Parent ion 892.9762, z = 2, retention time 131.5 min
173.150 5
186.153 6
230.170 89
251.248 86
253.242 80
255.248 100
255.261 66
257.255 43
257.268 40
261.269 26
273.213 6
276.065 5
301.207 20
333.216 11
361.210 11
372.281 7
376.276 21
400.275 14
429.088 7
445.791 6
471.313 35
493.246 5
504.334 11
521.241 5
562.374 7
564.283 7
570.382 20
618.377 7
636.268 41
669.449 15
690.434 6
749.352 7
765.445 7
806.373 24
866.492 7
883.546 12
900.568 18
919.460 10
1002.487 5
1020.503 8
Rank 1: [TMT6plex]-MC[Carbamidomethyl]DLGLTFNQK[TMT6plex]
P(correct): 99%
Mods: a TMT 6/10/11-plex tag on the N-terminus, carbamidomethylation on C2 and a TMT 6/10/11-plex tag on K11
Molecular formula: C72[13C]8H131N17[15N]2O22S2
Precursor error: +0.7 ppm
Bond coverage: 10 of 10
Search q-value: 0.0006
Taxon: Cyprinodon variegatus
Order not fixed by the main ion series: none
Fragment annotation: y1+ = 376.276; y2+ = 504.334; y3+ = 618.377; y4+ = 765.445; y5+ = 866.492; b1+ = 361.210; b2+ = 521.241; b3+ = 636.268; b4+ = 749.352; b5+ = 806.373; b6+ = 919.460; b7+ = 1020.503; b7-H2O+ = 1002.487; a1+ = 333.216; a2+ = 493.246; intact tag = 230.170

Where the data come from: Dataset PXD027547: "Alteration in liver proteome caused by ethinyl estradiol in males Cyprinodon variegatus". The material is from Cyprinodon variegatus. Protein digestion was performed with trypsin. Instrument used: LTQ Orbitrap Elite.